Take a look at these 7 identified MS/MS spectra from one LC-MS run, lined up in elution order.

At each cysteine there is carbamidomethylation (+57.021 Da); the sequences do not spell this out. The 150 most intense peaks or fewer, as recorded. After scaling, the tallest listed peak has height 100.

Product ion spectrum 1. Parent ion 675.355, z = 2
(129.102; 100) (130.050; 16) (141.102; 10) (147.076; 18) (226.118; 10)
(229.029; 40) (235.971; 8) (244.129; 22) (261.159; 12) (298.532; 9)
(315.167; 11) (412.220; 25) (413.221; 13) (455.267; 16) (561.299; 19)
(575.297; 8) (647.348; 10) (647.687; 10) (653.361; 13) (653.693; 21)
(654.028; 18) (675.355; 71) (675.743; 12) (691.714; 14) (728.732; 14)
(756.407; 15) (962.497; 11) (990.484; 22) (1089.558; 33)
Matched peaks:
  244.129 y2-NH3
  261.159 y2
  315.167 y6-H2O 2+
  647.348 y6
  675.355 precursor 2+
  962.497 y9-H2O
  990.484 b10
  1089.558 b11
Putative peptide: KGPSYGLSAEVKN (strong)
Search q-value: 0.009
Precursor neutral mass: 1348.695 Da

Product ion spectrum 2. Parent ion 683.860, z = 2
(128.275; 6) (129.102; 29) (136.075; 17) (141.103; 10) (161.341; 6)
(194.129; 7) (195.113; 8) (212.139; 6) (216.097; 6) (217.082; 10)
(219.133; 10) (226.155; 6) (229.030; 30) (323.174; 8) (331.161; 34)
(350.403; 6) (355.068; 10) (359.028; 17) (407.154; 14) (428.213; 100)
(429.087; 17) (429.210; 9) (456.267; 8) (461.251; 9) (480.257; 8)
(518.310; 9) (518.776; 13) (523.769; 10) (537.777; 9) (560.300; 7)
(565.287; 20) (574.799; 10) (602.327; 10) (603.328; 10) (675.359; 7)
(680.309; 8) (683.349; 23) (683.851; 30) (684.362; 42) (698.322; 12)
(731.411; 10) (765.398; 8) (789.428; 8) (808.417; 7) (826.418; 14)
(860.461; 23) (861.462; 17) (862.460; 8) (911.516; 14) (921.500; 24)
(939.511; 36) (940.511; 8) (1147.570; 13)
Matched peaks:
  195.113 internal-PP
  216.097 y2-H2O
  217.082 y2-NH3
  331.161 y3
  428.213 y4
  461.251 b8-H2O 2+
  518.776 b9 2+
  602.327 b5
  675.359 precursor-NH3 2+
  765.398 y7
  808.417 b7-H2O
  826.418 b7
  860.461 y8-H2O
  861.462 y8-H2O isotope
  862.460 y8-H2O 2nd isotope
  911.516 a8
  921.500 b8-H2O
  939.511 b8
  940.511 b8 isotope
Putative peptide: KICSLHSLPPQS (strong)
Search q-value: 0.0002
Precursor neutral mass: 1365.705 Da

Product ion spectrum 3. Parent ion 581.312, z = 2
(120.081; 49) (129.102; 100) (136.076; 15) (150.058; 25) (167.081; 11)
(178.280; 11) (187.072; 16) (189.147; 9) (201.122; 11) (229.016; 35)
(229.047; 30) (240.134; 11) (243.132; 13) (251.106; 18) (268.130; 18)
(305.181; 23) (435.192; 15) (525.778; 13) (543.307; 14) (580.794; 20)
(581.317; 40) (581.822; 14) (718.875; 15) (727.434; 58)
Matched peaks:
  150.058 y1
  240.134 b2-H2O
  251.106 y2
  435.192 y4
  543.307 b5
  727.434 b7
Putative peptide: KEITALAPSTM (strong)
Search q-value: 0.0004
Precursor neutral mass: 1160.609 Da

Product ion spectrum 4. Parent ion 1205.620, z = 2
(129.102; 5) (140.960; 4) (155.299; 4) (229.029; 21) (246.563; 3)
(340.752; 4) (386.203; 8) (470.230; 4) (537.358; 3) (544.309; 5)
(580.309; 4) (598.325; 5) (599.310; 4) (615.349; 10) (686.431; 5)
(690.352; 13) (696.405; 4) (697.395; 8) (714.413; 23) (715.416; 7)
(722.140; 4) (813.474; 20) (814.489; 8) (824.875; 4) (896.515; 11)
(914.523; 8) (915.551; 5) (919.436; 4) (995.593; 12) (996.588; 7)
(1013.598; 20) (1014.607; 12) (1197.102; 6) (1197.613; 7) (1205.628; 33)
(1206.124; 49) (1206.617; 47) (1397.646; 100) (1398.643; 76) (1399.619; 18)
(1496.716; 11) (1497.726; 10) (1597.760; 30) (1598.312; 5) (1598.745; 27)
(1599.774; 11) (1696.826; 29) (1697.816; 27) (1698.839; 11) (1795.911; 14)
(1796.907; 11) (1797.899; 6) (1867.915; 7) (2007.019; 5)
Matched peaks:
  386.203 internal-VTNA
  544.309 b5
  598.325 b6-NH3
  615.349 b6
  690.352 y6
  696.405 b7-H2O
  697.395 b7-NH3
  714.413 b7
  715.416 b7 isotope
  813.474 b8
  896.515 b9-H2O
  914.523 b9
  995.593 b10-H2O
  996.588 b10-H2O isotope
  1013.598 b10
  1014.607 b10 isotope
  1197.102 precursor-NH3 2+
  1197.613 precursor-NH3 2+ isotope
  1205.628 precursor 2+
  1206.124 precursor 2+ isotope
  1206.617 precursor 2+ 2nd isotope
  1397.646 y12
  1398.643 y12 isotope
  1496.716 y13
  1497.726 y13 isotope
  1597.760 y14
  1696.826 y15
  1697.816 y15 isotope
  1795.911 y16
  1796.907 y16 isotope
  1797.899 y16 2nd isotope
Putative peptide: KTVTNAVVTVPAYFNDSQRQAT (strong)
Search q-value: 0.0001
Precursor neutral mass: 2409.225 Da

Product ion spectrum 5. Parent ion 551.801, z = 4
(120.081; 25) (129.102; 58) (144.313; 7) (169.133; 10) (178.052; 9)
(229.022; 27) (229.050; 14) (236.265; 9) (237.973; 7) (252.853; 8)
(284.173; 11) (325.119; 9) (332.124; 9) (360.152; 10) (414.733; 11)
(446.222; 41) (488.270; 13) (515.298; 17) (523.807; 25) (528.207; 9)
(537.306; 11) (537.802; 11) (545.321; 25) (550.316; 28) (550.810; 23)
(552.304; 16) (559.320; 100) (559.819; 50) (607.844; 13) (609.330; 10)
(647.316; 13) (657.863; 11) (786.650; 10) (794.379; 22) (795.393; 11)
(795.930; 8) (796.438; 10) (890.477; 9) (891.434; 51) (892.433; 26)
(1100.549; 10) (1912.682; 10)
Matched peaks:
  120.081 imm. F
  129.102 y1-H2O
  284.173 y2
  360.152 internal-PFD
  446.222 y7 2+
  515.298 b9-NH3 2+
  523.807 b9 2+
  559.320 b10 2+
  559.819 b10 2+ isotope
  607.844 b11 2+
  647.316 y5
  794.379 y6
  891.434 y7
  892.433 y7 isotope
Putative peptide: KVAFRETITAPVPFDFTHK (strong)
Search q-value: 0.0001
Precursor neutral mass: 2203.175 Da

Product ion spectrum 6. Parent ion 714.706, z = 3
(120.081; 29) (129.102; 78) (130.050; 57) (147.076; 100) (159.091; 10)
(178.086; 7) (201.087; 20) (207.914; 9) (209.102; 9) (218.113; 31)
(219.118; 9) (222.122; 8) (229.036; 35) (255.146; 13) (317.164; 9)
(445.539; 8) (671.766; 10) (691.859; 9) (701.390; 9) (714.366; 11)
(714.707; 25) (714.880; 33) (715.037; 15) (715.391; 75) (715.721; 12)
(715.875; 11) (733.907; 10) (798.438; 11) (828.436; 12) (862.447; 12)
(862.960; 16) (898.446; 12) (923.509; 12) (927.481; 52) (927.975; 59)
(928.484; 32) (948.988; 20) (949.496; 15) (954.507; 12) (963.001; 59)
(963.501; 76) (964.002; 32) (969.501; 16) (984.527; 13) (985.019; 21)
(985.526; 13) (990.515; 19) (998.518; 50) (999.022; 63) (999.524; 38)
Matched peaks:
  129.102 b2 2+
  130.050 y1-NH3
  147.076 y1
  201.087 y2-NH3
  218.113 y2
  219.118 y2 isotope
  714.707 precursor 3+
  715.037 precursor 3+ isotope
  798.438 b14 2+
  862.960 b15 2+
  927.481 b16 2+
  927.975 b16 2+ isotope
  928.484 b16 2+ 2nd isotope
  963.001 b17 2+
  963.501 b17 2+ isotope
  964.002 b17 2+ 2nd isotope
  998.518 b18 2+
  999.022 b18 2+ isotope
  999.524 b18 2+ 2nd isotope
Putative peptide: KKEEELQAALARVEEEAAQ (strong)
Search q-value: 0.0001
Precursor neutral mass: 2141.096 Da

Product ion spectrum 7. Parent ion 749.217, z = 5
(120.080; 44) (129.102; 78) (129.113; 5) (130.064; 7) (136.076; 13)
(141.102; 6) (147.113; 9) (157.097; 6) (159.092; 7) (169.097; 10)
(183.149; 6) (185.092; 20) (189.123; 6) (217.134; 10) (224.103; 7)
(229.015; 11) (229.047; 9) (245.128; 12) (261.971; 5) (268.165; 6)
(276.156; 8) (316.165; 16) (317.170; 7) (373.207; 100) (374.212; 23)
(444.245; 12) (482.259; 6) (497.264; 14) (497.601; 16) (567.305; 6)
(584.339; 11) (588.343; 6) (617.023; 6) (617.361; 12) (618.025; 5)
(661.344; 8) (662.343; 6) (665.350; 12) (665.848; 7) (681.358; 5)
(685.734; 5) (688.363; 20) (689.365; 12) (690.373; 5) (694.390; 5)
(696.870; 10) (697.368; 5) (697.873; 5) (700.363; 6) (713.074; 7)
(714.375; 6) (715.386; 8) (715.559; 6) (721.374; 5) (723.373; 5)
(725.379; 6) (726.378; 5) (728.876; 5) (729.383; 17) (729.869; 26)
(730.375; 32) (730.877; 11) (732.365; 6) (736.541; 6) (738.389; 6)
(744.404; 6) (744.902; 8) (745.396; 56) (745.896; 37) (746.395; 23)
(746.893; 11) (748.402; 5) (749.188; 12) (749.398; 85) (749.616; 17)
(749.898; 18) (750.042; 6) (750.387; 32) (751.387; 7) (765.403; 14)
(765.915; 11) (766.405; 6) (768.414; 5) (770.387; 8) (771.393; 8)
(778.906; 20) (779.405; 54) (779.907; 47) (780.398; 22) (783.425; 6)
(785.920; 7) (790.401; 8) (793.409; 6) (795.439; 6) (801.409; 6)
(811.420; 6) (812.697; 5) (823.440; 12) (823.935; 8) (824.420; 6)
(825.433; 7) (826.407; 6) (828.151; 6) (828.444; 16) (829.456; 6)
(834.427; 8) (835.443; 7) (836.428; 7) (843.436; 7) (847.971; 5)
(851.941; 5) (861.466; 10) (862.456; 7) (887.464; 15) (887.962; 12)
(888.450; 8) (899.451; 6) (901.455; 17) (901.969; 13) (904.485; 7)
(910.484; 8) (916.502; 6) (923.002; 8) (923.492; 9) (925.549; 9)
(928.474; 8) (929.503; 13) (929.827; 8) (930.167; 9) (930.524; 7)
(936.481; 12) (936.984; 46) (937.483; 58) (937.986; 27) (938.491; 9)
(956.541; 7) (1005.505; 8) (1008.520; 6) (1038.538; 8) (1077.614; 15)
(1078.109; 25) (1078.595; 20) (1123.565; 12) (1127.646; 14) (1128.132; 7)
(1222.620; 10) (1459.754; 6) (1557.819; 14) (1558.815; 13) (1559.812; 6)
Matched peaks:
  120.080 imm. F
  129.102 y1-H2O
  129.113 imm. R
  147.113 y1
  268.165 internal-VPA
  482.259 internal-PAVVD
  497.264 y14 3+
  497.601 y14 3+ isotope
  567.305 b5-NH3
  584.339 b5
  588.343 y5
  617.023 b16 3+
  617.361 b16 3+ isotope
  661.344 y12 2+
  688.363 y13-NH3 2+
  696.870 y13 2+
  697.368 y13 2+ isotope
  697.873 y13 2+ 2nd isotope
  745.396 y14 2+
  745.896 y14 2+ isotope
  746.395 y14 2+ 2nd isotope
  746.893 y14 2+ 3rd isotope
  785.920 y15-H2O 2+
  811.420 b7-NH3
  823.440 y16 2+
  823.935 y16 2+ isotope
  828.444 b7
  843.436 y8-H2O
  861.466 y8
  929.503 y26 3+
  956.541 b8
  1008.520 y9
  1077.614 b19 2+
  1078.109 b19 2+ isotope
  1123.565 y10
  1222.620 y11
Putative peptide: KNIEVPFKPARVILQDFTGVPAVVDFAAMRDAVK (strong)
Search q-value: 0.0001
Precursor neutral mass: 3741.049 Da

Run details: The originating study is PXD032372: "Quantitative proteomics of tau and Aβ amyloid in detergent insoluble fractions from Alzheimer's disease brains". organism=Homo sapiens. Sample conditions: material: frontal cortex; clinical group: Alzheimer's disease. The digesting enzyme was Lys-N. Spectra were acquired by HCD fragmentation; the instrument was Orbitrap Eclipse.